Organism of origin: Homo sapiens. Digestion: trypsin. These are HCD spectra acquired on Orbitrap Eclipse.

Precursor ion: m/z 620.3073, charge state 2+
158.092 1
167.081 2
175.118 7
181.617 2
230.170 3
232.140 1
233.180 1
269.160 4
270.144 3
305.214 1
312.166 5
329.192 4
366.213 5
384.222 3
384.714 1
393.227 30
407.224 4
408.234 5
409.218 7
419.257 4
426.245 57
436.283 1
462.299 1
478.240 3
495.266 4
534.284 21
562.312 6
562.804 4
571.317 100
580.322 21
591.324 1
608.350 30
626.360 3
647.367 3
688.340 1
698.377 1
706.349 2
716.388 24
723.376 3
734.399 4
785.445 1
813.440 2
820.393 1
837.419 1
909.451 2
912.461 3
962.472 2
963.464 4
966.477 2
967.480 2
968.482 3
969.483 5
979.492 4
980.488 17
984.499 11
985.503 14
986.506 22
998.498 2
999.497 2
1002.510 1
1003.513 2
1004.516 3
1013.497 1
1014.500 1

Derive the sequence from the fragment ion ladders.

The precursor's neutral mass is 1238.600 Da, given m/z 620.3073 and charge 2+.

y ladder as read from the C-terminus, with water plus a proton (19.018) as the base:
y1 175.118: +156.100 = R
y2 232.140: +57.022 = G
y3 329.192: +97.052 = P
y4 426.245: +97.053 = P
Gap from the last y ion to MH+: 813.36 = a gap (residues unknown)

Starting from a proton (1.007), the b series reads from the N-terminus:
b1 419.257: +418.250 = N with the terminal +304.21
b2 534.284: +115.027 = D
b3 647.367: +113.083 = L/I

From b 647.367, y 426.245 and the neutral mass: 167.00 = S(+79.97)

[TMTpro]-NDIS[Phospho]PPGR, calculated mass 1238.598 Da, is the peptide that was matched. Note that the steps do not separate L from I.

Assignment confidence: very high, 99%
Interpreted peaks: 158.092 (y(1)-NH3), 175.118 (y(1)), 232.140 (y(2)), 305.214 (tag ion), 312.166 (y(3)-NH3), 329.192 (y(3)), 408.234 (y(4)-H2O), 409.218 (y(4)-NH3), 419.257 (b(1)), 426.245 (y(4)), 495.266 (y(5)-H3PO4), 534.284 (b(2)), 571.317 (prec-H3PO4++), 608.350 (y(6)-H3PO4), 647.367 (b(3)), 716.388 (b(4)-H3PO4), 723.376 (y(7)-H3PO4), 813.440 (b(5)-H3PO4)